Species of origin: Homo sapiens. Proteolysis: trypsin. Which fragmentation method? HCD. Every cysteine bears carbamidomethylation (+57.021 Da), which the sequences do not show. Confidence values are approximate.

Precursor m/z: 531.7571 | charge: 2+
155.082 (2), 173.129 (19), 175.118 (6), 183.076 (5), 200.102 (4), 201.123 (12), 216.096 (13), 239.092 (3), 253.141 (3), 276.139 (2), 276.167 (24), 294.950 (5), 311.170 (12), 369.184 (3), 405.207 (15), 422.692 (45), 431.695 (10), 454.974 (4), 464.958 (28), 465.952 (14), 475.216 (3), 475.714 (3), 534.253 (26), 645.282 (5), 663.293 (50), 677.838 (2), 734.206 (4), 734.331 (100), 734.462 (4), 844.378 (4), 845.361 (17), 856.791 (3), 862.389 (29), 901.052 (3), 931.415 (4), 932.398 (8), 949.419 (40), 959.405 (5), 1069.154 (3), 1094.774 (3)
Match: LSQAEEETR (confident)
Modifications: none; Error: +0.7 ppm; Cleavages seen: 8 of 8; Order not fixed by the main ion series: none
Peak annotations: 173.129: a2 | 175.118: y1 | 200.102: QA internal | 201.123: b2 | 216.096: SQ internal | 276.167: y2 | 311.170: b3-H2O | 405.207: y3 | 422.692: y7-H2O++ | 431.695: y7++ | 475.216: y8++ | 475.714: y8++ M+1 | 534.253: y4 | 645.282: y5-H2O | 663.293: y5 | 734.331: y6 | 844.378: y7-H2O | 845.361: y7-NH3 | 862.389: y7 | 931.415: y8-H2O | 932.398: y8-NH3 | 949.419: y8